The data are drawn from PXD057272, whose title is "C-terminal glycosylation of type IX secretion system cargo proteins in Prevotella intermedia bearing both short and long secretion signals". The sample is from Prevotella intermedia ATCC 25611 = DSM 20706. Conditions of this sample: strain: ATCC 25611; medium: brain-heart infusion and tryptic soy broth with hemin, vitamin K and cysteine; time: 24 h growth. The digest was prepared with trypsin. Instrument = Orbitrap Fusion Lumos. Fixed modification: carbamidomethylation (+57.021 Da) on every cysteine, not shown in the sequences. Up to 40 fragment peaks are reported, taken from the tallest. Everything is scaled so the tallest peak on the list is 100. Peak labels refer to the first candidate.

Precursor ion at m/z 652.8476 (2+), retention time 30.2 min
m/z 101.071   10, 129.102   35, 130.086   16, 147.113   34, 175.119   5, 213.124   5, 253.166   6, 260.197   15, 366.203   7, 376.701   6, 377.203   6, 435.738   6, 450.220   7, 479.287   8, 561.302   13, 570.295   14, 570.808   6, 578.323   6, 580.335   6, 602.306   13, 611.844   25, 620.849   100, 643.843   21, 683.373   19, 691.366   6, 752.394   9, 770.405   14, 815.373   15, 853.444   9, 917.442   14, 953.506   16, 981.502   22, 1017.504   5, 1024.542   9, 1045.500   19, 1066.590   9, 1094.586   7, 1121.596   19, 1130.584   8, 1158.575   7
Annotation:
* 620.849 = p-CH4SO²⁺
* 129.102 = y1-H2O
* 147.113 = y1
* 981.502 = b8-CH4SO
* 643.843 = p-H2O²⁺
* 683.373 = b5
* 1045.500 = b8
* 130.086 = y1-NH3
* 260.197 = y2
* 770.405 = b6
* 917.442 = b7
* 101.071 = imm(Q)
* 853.444 = b7-CH4SO
* 752.394 = b6-H2O
* 1130.584 = a9
* 450.220 = b7-H2O²⁺
* 1094.586 = b9-CH4SO
* 1158.575 = b9
* 376.701 = b6-H2O²⁺
* 1017.504 = a8
Best hit: [Acetyl]-LREEISM[Oxidation]QIK (30%)